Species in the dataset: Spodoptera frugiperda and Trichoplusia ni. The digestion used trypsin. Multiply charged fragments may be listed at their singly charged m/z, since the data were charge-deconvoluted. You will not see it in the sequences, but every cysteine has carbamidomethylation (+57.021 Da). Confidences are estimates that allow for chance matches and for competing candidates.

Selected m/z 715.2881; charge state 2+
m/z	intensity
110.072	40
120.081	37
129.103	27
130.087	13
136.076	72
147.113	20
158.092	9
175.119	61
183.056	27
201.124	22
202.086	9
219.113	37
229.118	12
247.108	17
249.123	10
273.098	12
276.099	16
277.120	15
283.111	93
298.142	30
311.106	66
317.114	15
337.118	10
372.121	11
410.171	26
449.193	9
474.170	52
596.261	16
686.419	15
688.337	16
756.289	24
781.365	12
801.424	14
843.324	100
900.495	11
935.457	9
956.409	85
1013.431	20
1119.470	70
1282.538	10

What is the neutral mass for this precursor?
1428.562 Da; that is (m/z − 1.00728) times 2.

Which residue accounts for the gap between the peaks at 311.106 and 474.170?
Observed 163.064, residue mass 163.063, matched to tyrosine (Y).

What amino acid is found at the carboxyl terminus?
R, arginine.

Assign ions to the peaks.
120.08	Imm-F
136.08	Imm-Y
158.09	y1-17
175.12	y1
201.12	int. LS
247.11	b2-64
283.11	a2
311.11	b2
410.17	b3-64
449.19	y3
474.17	b3
596.26	y4
756.29	y5
843.32	y6
956.41	y7
1119.47	y8
1282.54	y9

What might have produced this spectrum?
M[Oxidation]YYLSCFNCR 99%

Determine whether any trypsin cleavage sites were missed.
Zero missed sites.

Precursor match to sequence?
The calculated m/z is 715.2885, so the error is -0.6 ppm.

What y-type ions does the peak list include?
y1, y3, y4, y5, y6, y7, y8 and y9.